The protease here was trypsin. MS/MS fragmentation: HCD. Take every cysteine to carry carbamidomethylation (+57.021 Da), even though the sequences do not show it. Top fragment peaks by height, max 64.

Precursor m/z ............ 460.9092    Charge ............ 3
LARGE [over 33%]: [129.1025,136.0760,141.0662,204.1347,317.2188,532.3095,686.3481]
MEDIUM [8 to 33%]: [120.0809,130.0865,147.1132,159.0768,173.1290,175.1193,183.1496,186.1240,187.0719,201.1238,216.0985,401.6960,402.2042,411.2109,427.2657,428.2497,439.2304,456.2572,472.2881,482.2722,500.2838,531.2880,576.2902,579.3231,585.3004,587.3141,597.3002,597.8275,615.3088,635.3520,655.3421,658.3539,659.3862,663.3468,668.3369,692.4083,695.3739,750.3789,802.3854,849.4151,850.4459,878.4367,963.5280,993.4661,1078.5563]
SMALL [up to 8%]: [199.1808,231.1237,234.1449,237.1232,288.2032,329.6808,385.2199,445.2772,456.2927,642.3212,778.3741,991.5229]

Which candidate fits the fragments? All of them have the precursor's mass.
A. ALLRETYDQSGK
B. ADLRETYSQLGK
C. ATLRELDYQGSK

B fits best. Matching the b and y ions to the spectrum gives 3 for A, 13 for B and 3 for C.

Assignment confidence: confident
Fragment assignments: 136.0760: imm Y | 204.1347: y2 | 317.2188: y3 | 129.1025: y1-H2O | 532.3095: y5 | 686.3481: b6 | 216.0985: internal SQ | 597.8275: y10++ | 147.1132: y1 | 159.0768: a2 | 428.2497: y4-NH3 | 655.3421: y11++ | 500.2838: internal LRET | 186.1240: y2-H2O | 187.0719: b2 | 130.0865: y1-NH3 | 585.3004: b5 | 658.3539: a6 | 668.3369: b6-H2O | 456.2572: b4 | 695.3739: y6 | 427.2657: y4-H2O | 439.2304: b4-NH3 | 849.4151: b7 | 445.2772: y4 | 385.2199: internal DLR